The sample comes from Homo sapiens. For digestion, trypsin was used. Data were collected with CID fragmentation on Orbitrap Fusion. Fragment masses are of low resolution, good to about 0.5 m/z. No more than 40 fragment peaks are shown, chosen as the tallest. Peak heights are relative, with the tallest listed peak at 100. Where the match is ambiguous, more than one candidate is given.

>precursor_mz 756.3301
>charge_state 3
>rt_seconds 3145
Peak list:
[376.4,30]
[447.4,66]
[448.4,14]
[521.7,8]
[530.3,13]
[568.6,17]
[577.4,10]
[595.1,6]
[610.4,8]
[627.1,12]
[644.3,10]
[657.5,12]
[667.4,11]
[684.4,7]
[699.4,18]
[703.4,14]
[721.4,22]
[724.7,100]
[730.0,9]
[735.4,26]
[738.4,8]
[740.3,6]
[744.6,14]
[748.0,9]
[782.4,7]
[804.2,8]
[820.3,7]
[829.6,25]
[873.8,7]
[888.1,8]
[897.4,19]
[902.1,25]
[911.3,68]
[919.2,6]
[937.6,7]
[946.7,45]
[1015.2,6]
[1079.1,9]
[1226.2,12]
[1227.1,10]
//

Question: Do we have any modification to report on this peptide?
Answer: Yes, this peptide has a TMT 6/10/11-plex tag on the N-terminus, carbamidomethylation on C5, carbamidomethylation on C7 and a TMT 6/10/11-plex tag on K16.

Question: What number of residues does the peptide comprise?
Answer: The peptide is 16 residues long.

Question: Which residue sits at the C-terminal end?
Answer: Residue: lysine (K).

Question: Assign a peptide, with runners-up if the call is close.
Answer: [TMT6plex]-NDANC[Carbamidomethyl]DC[Carbamidomethyl]FSGDDGYAK[TMT6plex]
P(correct): 99%
Other candidates: none

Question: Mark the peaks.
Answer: [(911.3, "b14(2+)"), (447.4, "y2"), (946.7, "b15(2+)"), (376.4, "y1"), (829.6, "b13(2+)"), (897.4, "y6"), (448.4, "y2+i"), (530.3, "b3"), (657.5, "b9(2+)"), (667.4, "y4"), (644.3, "b4"), (610.4, "y3"), (804.2, "b5"), (521.7, "y8(2+)"), (782.4, "y5"), (820.3, "b13-18(2+)"), (595.1, "y9(2+)"), (919.2, "b6")]